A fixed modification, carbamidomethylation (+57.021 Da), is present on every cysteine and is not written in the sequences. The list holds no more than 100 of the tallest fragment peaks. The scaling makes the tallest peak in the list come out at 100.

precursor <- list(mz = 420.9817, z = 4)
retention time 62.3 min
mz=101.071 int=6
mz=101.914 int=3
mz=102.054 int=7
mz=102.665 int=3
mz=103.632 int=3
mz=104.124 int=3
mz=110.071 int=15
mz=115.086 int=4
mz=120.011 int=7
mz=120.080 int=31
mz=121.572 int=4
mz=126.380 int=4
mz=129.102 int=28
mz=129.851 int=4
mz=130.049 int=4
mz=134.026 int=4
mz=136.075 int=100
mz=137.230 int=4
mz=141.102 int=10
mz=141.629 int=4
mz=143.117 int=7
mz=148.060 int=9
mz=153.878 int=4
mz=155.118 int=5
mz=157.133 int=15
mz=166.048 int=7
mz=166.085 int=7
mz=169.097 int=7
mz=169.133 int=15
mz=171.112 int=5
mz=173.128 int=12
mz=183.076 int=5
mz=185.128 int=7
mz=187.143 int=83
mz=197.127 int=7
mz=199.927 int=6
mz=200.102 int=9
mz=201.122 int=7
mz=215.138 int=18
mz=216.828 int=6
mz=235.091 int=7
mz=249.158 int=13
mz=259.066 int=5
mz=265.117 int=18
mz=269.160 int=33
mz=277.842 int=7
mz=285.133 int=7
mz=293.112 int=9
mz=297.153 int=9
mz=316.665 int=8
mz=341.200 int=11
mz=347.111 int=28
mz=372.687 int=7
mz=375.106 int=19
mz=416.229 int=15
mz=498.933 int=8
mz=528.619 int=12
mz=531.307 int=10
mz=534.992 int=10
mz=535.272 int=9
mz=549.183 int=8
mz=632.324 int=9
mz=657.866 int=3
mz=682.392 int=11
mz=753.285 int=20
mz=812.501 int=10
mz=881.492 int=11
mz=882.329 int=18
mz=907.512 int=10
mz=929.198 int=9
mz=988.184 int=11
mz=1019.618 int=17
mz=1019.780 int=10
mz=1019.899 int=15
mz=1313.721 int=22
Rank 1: PAQAPKRTQAPTKASE [99%]
Mass error: +1.3 ppm
Share of listed intensity explained: 17%
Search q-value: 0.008
Order taken from the database: P5-A10, T12-A14
Annotated peaks:
imm Q: 101.071
imm E: 102.054
y1-18: 130.049
a2: 141.102
y1: 148.060
b2: 169.097
y2: 235.091
a3: 269.160
b3: 297.153
y6^2: 316.665
y15^3: 528.619
y5: 535.272
y6: 632.324
y12: 1313.721

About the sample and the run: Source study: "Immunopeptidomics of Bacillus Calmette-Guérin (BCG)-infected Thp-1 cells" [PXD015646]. PMA-differentiated THP-1 cells infected with BCG-GFP; lysis, immunoprecipitation with W6/32 (HLA class I), acid elution, RP-HPLC cleanup into two pooled fractions (odd/even); nanoLC-MS/MS on Orbitrap Fusion Lumos, HCD, searched with no enzyme specificity. Recorded for this sample: organism: Homo sapiens infected with Mycobacterium bovis BCG; strain: THP-1; material: macrophage-like cells (PMA-differentiated); treatment: infection with BCG-GFP; extract: HLA class I-bound peptides (W6/32 immunoprecipitation); fraction: pooled even HPLC fractions. The experiment did not involve protease digestion of the sample. The experiment used Orbitrap Fusion Lumos as its mass spectrometer.